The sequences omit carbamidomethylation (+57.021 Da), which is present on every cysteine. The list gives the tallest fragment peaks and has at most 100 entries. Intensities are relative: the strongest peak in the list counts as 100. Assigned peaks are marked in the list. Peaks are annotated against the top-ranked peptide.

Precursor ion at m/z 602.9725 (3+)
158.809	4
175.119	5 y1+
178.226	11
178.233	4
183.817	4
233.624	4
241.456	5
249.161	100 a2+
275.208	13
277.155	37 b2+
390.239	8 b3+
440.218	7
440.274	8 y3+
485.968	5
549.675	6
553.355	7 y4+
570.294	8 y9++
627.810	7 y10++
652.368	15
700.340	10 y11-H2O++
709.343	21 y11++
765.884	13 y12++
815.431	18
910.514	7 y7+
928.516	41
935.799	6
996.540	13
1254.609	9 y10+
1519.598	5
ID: YIIYDNDDEIIHKR
Est. probability: 0.99
Alternatives: none found
PTMs: none
Mass error: +0.5 ppm
Share of listed intensity explained: 60%
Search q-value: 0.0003
Protein match: glutamate synthase (NADH) (PBANKA_1009500, A0A509AMP0)
Location: 314-327
Precursor neutral mass: 1805.896 Da

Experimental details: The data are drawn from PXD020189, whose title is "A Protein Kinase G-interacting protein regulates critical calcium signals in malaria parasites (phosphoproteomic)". Taxonomy: Plasmodium berghei ANKA. Recorded for this sample: strain: ANKA. Proteolysis: trypsin. Spectrometer: Orbitrap Fusion Lumos.